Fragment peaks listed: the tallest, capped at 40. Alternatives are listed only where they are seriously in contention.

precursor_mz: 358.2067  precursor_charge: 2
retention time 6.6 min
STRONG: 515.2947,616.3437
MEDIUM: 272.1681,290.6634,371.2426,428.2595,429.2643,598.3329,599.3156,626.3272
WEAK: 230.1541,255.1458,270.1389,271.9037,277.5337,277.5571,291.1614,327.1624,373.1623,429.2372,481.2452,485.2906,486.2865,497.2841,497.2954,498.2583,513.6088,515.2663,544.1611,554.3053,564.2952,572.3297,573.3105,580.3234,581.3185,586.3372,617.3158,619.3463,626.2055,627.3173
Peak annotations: 272.17: y2, 371.24: y3, 428.26: y4, 515.29: y5, 616.34: y6, 255.15: y2-NH3, 497.28: y5-H2O, 498.26: y5-NH3, 598.33: y6-H2O, 599.32: y6-NH3, 327.16: b4-H2O
Sequence: VTSGVPR
Chance of being right: 0.99
PTMs: none; Chemical formula: C30H54N10O10; Monoisotopic mass: 714.4024 Da; Error: -5.0 ppm; Matched intensity: 77%; Bonds covered: 5 of 6; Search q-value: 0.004; From protein: DNA-directed RNA polymerase II subunit RPB1 (RPO21, P04050); Species: Saccharomyces cerevisiae; Neutral mass: 714.399 Da; Residues the ladder does not order: P6-R7

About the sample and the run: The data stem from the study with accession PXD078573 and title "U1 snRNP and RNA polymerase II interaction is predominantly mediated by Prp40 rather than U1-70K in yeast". Organism: Saccharomyces cerevisiae. Conditions of this sample: material: purified pol II–Prp40 FF4-6 complex; extract: size-exclusion enriched crosslinked peptides. Cleaved with trypsin. MS/MS acquired on timsTOF SCP.